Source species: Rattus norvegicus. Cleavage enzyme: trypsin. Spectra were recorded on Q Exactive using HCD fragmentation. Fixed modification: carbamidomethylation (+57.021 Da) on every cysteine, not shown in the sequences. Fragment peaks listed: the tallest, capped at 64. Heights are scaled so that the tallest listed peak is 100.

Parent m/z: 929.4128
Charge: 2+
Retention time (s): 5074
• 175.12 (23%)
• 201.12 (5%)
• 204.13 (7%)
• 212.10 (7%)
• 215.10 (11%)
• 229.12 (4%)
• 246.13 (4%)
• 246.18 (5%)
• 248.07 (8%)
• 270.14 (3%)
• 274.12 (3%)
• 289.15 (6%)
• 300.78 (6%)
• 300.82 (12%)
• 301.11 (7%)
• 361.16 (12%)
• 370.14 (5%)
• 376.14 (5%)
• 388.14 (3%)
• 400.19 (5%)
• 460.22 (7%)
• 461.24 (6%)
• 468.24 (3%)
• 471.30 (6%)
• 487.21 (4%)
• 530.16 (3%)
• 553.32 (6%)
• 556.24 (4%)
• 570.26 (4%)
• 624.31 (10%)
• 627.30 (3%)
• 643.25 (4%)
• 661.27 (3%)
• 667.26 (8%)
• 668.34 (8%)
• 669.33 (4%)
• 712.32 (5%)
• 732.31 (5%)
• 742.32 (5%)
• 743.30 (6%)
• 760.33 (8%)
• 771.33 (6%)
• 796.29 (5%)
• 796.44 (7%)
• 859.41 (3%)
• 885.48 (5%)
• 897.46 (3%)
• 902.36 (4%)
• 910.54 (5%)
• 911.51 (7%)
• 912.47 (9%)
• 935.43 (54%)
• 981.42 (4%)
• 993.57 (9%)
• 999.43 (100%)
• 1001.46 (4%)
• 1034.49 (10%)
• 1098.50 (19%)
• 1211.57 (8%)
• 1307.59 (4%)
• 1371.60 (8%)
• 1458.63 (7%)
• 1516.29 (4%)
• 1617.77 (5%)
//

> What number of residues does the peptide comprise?
16 residues long.

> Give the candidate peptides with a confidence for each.
VDGQSCLVPMM[Oxidation]YQEGK - 0.95 or VDGQSCLVPM[Oxidation]MYQEGK - 0.05
Too few site-determining ions to place the modification firmly.

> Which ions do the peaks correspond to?
y8 (999.43), y8-CH4SO (935.43), y9 (1098.50), int(SCL) (361.16), b2 (215.10), y9-CH4SO (1034.49), y5 (624.31), int(SC) (248.07), y11 (1371.60), b7 (760.33), int(PMM[Oxidation]YQ) (667.26), y10 (1211.57), y12 (1458.63), y2 (204.13), int(SCLV) (460.22), int(DGQ) (301.11), b7-NH3 (743.30), y6 (771.33), y4 (461.24), b7-H2O (742.32), int(PMM[Oxidation]) (376.14), b4 (400.19), y7 (902.36), b5 (487.21), int(CL-CO) (246.13), y8-H2O (981.42), int(CL) (274.12), b8 (859.41), int(DGQS) (388.14)

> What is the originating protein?
Ac2-248 (Serpinc1, Q7TPI9), residues 232 to 247; the same sequence is also encoded elsewhere (other genes: 1).